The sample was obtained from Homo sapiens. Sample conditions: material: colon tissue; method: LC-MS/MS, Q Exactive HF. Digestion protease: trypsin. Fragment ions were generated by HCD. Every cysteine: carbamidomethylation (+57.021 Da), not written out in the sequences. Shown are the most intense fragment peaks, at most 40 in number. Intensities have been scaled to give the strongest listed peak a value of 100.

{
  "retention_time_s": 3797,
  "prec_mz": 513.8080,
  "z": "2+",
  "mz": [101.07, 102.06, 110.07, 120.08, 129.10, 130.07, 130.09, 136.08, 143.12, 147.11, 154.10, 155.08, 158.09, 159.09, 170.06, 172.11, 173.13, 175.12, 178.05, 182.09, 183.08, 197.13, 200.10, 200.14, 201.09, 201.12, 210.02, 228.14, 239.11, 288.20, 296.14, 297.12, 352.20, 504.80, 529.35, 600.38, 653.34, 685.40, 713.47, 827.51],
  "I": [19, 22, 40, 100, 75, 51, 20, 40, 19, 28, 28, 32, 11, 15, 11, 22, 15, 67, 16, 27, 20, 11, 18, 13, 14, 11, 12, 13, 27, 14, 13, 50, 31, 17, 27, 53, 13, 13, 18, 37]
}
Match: QANLAQLLR (confidence 99%)
Theoretical neutral mass: 1025.5982 Da; Precursor mass error: +3.2 ppm; From protein: Coiled-coil domain-containing protein 149 (CCDC149, Q6ZUS6); Location: 33-41; Taxon: Homo sapiens; Neutral mass: 1025.601 Da
What each peak is: y1 (175.12), y2 (288.20), y4 (529.35), y5 (600.38), y6 (713.47), y7 (827.51), b2 (200.10), y1-NH3 (158.09), b2-H2O (182.09), b2-NH3 (183.08), b3-H2O (296.14), b3-NH3 (297.12), a1 (101.07), a2 (172.11), precursor-H2O++ (504.80)